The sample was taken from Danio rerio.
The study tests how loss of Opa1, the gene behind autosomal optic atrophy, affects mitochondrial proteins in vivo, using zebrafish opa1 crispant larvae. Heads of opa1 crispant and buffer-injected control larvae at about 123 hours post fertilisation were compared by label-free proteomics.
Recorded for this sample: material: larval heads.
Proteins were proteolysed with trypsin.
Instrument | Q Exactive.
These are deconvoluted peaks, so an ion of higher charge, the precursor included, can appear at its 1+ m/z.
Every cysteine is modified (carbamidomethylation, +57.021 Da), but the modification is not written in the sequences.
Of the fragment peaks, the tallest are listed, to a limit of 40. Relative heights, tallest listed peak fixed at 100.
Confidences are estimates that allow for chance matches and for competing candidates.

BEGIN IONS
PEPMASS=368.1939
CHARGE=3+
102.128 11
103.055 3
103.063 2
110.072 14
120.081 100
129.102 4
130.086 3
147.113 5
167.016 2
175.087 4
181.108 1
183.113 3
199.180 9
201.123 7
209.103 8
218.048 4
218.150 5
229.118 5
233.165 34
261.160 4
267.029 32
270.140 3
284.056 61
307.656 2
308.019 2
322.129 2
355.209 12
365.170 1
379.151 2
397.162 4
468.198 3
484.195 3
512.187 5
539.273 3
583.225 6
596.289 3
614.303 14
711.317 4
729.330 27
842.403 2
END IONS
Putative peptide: FIIDGW[Oxidation]HAK
Conf.: more likely than not
Alternative assignments: -
Peak identities: 110.072 is immonium H, 120.081 is immonium F, 129.102 is y1-H2O, 130.086 is y1-NH3, 147.113 is y1, 181.108 is HA-CO internal, 201.123 is y2-NH3, 209.103 is HA internal, 218.150 is y2, 229.118 is ID internal, 233.165 is a2, 261.160 is b2, 307.656 is y5++, 355.209 is y3, 365.170 is y6++, 397.162 is GW[Oxidation]H internal, 468.198 is GW[Oxidation]HA internal, 512.187 is DGW[Oxidation]H internal, 539.273 is y4-H2O, 614.303 is y5, 711.317 is y6-H2O, 729.330 is y6